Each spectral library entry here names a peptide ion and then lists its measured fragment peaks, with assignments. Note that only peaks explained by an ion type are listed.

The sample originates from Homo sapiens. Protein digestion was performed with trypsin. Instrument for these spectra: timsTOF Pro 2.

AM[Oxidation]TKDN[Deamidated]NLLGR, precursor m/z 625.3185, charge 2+
460.200;2% int TKDN[Deamidated]
507.272;3% y(9)-18^2
572.349;10% y(5)
616.304;5% parent-18^2
670.341;2% y(6)-17
678.282;2% b(6)
687.378;10% y(6)
785.374;2% y(7)-17
802.404;25% y(7)
930.490;10% y(8)
1013.523;2% y(9)-18
1031.548;38% y(9)
1075.506;2% b(10)
1178.575;7% y(10)
1249.614;100% parent
Conf.: 98%